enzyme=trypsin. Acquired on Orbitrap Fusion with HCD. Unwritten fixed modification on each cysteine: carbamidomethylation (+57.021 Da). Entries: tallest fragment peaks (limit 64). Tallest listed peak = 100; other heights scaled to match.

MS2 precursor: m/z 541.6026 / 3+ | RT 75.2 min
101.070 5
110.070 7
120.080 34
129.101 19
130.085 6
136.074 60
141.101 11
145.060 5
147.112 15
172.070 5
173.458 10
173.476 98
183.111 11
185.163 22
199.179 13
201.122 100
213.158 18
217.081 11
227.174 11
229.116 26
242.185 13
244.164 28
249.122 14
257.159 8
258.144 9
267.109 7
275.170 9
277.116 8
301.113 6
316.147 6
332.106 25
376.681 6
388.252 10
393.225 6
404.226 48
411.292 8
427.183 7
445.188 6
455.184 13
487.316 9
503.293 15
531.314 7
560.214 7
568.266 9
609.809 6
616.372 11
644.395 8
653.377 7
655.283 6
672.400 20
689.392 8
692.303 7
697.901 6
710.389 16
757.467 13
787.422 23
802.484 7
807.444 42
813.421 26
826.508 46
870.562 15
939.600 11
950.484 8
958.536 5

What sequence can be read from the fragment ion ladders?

With m/z 541.6026 and charge 3+, the precursor has a neutral mass of 1621.786 Da.

Series: y; read from: C-terminus; start: water plus a proton (19.018):
y1 147.112: +128.094 = K
y2 275.170: +128.058 = Q
y3 388.252: +113.082 = L/I
y4 487.316: +99.064 = V
y6 672.400: +185.084 = a gap that could be A + N, or G + Q
y7 787.422: +115.022 = D
y8 950.484: +163.062 = Y
Beyond the last y ion, up to the whole peptide (MH+): 672.31 = residues not identified by this step

Here is the b series, read from the N-terminus and starting from a proton (1.007):
b2 229.116: +228.109 = a gap that could be D + L/I, or E + V, or M + P
b3 316.147: +87.031 = S
b4 445.188: +129.041 = E
b5 560.214: +115.026 = D

b 560.214 plus y 950.484 differs from the neutral mass plus two protons by 113.10 = L/I

Combined: {228.109}SEDLYD{185.084}VLQK. These steps give only the mass of each gap. L stands for leucine or isoleucine, which have the same mass.

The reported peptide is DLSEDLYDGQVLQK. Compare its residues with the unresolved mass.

The gap of 228.109 is DL, calculated 228.111.
The gap of 185.084 is GQ, calculated 185.080.
Peptide mass: 1621.784 Da (calculated).

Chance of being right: 0.99
Annotation: a2 201.122, Imm-Y 136.074, y4++ 244.164, b2 229.116, int SED 332.106, y7 787.422, y6 672.400, y1-H2O 129.101, y1 147.112, y3 388.252, y4 487.316, y2-NH3 258.144, y2 275.170, y2-H2O 257.159, y8 950.484, b4-H2O 427.183, b5 560.214, y1-NH3 130.085, int DGQ 301.113, b6-H2O 655.283, b3 316.147, b4 445.188, Imm-Q 101.070